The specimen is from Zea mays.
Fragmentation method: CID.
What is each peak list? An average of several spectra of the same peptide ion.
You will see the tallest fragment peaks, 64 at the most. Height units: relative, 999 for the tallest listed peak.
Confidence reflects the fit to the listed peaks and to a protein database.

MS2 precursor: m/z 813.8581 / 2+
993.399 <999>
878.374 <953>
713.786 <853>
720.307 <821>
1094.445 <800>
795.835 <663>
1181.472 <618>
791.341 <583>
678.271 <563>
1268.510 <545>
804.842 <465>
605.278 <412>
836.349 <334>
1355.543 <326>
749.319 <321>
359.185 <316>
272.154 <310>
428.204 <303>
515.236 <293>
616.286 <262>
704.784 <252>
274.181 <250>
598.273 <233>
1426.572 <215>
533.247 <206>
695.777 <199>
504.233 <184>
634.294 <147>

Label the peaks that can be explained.
b3 272.154
y2 274.181
b4 359.185
b5-H2O 428.204
y4 504.233
b6-H2O 515.236
b6 533.247
y5 605.278
b7-H2O 616.286
b7 634.294
y13^2 678.271
y14-H2O^2 704.784
y14^2 713.786
y6 720.307
b8 749.319
y7 791.341
prec-H2O^2 804.842
b9 836.349
y8 878.374
y9 993.399
y10 1094.445
y11 1181.472
y12 1268.510
y13 1355.543
y14 1426.572

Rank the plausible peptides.
#1 SLASSSTDSADTDDVR: 99%

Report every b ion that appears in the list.
b3, b4, b6, b7, b8 and b9.